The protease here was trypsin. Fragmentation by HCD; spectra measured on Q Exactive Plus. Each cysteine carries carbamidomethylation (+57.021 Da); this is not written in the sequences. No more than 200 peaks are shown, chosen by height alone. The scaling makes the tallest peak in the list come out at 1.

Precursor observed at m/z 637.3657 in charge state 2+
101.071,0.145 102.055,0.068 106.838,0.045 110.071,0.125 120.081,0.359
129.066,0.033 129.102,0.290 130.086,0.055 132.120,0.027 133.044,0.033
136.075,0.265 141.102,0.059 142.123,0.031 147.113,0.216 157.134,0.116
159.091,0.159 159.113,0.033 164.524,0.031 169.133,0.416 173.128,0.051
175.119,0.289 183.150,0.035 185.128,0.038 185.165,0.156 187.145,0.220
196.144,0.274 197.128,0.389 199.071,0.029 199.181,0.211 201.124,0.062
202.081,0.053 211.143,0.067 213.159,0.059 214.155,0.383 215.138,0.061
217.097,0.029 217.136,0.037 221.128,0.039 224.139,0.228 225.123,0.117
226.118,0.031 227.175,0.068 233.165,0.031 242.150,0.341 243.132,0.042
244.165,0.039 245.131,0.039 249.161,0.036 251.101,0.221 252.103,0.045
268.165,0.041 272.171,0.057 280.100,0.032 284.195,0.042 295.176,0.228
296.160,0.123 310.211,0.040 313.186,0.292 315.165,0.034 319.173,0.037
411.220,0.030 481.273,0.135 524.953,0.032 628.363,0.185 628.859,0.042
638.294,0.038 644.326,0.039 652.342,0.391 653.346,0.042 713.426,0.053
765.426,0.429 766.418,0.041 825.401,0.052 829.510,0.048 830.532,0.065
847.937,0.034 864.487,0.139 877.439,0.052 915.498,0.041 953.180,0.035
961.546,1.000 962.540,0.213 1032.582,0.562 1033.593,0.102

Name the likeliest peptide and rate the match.
QLAPVLGYLGSR
Confidence: 99%

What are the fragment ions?
175.119  y1
319.173  y3
652.342  y6
765.426  y7
864.487  y8
961.546  y9
481.273  y9^2
1032.582  y10
242.150  b2
313.186  b3
224.139  b2-H2O
225.123  b2-NH3
295.176  b3-H2O
296.160  b3-NH3
101.071  a1
214.155  a2
628.363  prec-H2O^2
157.134  internal LA-CO
169.133  internal PV-CO
185.128  internal LA
185.165  internal VL-CO
197.128  internal PV
213.159  internal VL
268.165  internal APV
310.211  internal PVL
136.075  Imm-Y
628.859  prec-H2O^2 13C
653.346  y6 13C
1033.593  y10 13C

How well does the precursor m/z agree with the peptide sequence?
-1.7 ppm, based on a calculated m/z of 637.3668.

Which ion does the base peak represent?
The ion at m/z 961.546 is y9, corresponding to the last 9 residues (PVLGYLGSR), charge 1+.

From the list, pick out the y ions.
y1, y3, y6, y7, y8, y9 and y10.

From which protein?
Superoxide dismutase [Mn], mitochondrial (SOD2, P04179), residues 12 to 23.